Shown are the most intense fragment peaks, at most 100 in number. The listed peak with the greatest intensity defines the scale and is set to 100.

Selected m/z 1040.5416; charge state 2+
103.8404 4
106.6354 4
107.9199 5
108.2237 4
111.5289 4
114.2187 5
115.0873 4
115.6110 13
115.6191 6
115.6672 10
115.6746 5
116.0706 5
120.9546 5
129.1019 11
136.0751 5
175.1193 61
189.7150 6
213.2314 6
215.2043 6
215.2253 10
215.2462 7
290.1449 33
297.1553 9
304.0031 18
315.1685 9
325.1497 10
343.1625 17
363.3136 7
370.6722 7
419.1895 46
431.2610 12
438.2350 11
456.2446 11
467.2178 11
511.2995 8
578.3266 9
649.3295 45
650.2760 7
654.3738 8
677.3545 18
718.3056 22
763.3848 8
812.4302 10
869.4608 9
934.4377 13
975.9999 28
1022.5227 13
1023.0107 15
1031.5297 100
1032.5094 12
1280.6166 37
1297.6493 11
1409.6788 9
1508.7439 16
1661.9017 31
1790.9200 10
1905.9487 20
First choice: EGGVIVVEPNLVRPSDEDR - 99%
Modifications: none; Error: +4.3 ppm; Bonds covered: 10 of 18; Taxon: Helicobacter cinaedi; Neutral mass: 2079.069 Da; Stretches of unproven order: G2-V4, P9-R13, P14-D16
Peak identities: 175.1193 -> y1+, 290.1449 -> y2+, 419.1895 -> y3+, 718.3056 -> y6+, 1297.6493 -> y11+, 649.3295 -> y11++, 763.3848 -> y13++, 869.4608 -> y15++, 975.9999 -> y18++, 343.1625 -> b4+, 456.2446 -> b5+, 654.3738 -> b7+, 1661.9017 -> b16+, 1790.9200 -> b17+, 1905.9487 -> b18+, 1280.6166 -> y11-NH3+, 1409.6788 -> y12-NH3+, 1508.7439 -> y13-NH3+, 325.1497 -> b4-H2O+, 438.2350 -> b5-H2O+, 315.1685 -> a4+, 1031.5297 -> p-H2O++

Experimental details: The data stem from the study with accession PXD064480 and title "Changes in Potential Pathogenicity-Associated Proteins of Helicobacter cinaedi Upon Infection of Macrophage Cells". Sampled organism(s): Helicobacter cinaedi CCUG 18818 = ATCC BAA-847. Proteome of Helicobacter cinaedi strain BAA-847 was profiled under standard culture conditions and after 24 h infection of M1-type macrophages derived from donor blood, to find proteins linked to pathogenicity and foam cell formation. Conditions of this sample: strain: ATCC BAA-847. Protease: trypsin. MS used: Q Exactive HF.